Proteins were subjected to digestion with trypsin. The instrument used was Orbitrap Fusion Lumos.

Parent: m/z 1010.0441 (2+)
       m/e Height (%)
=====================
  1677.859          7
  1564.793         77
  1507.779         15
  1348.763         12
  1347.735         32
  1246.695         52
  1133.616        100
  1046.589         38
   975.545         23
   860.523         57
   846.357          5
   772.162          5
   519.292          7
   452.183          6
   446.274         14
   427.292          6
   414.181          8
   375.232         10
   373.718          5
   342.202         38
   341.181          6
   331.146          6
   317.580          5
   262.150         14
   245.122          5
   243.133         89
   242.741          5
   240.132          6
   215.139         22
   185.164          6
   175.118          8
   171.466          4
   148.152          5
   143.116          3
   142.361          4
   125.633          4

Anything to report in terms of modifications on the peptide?
Yes, specifically carbamidomethylation on C6.

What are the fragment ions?
175.118 (y1), 262.150 (y2), 375.232 (y3), 446.274 (y4), 860.523 (y8), 975.545 (y9), 1046.589 (y10), 1133.616 (y11), 1246.695 (y12), 1347.735 (y13), 1507.779 (y14), 1564.793 (y15), 1677.859 (y16), 243.133 (b2), 342.202 (b3), 245.122 (y2-NH3), 215.139 (a2)

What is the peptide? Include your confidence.
1. LEVLGC(+57.02)TLSADSTLLAISR 0.99

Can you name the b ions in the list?
b2 and b3.

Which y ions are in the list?
y1, y2, y3, y4, y8, y9, y10, y11, y12, y13, y14, y15 and y16.

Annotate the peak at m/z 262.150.
That peak, m/z 262.150, is y2: the last 2 residues (SR), charge 1+.

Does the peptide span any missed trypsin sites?
Count: 0.